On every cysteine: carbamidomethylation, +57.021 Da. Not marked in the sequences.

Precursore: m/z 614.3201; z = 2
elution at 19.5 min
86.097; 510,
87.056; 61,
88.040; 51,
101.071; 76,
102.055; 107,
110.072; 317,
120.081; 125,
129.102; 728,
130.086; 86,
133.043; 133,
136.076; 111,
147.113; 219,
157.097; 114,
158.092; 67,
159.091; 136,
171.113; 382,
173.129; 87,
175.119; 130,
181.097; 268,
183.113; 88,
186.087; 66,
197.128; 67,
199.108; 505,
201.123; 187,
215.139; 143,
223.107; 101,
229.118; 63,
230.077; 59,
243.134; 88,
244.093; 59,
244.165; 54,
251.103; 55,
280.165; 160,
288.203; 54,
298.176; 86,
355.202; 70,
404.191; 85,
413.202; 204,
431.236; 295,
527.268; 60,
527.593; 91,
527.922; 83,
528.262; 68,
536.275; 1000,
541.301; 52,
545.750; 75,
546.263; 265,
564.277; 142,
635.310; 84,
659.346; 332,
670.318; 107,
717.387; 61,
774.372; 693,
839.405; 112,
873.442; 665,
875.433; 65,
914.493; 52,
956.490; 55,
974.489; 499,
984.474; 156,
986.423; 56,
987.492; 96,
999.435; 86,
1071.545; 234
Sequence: GVPTVDLDAQGR [0.99]
PTMs: none
Chemical formula: C51H86N16O19
Theoretical neutral mass: 1226.6255 Da
Precursor mass error: +0.1 ppm
Explained intensity: 70%
Cleavages seen: 8 of 11
Residues the ladder does not order: G1-V2, A9-G11
Fragment matches:
86.097,imm(L/I)
88.040,imm(D)
101.071,imm(Q)
129.102,a2
157.097,b2
158.092,y1-NH3
171.113,internal PT-CO
173.129,internal TV-CO
175.119,y1
181.097,internal PT-H2O
183.113,internal TV-H2O
186.087,internal QG
197.128,internal VP
199.108,internal PT
201.123,internal TV
229.118,internal DL
280.165,internal VPT-H2O
298.176,internal VPT
355.202,b4
413.202,internal PTVD
431.236,y4
527.268,y10-H2O++
536.275,y10++
546.263,y5
659.346,y6
774.372,y7
873.442,y8
974.489,y9
1071.545,y10

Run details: The sample was prepared from Homo sapiens. Sample conditions: run type: fraction series; strain: Hep3B; material: cells; health: hepatocellular carcinoma; method: Q Exactive, data-dependent LC-MS/MS; fraction: fraction 23. The data were collected using HCD fragmentation.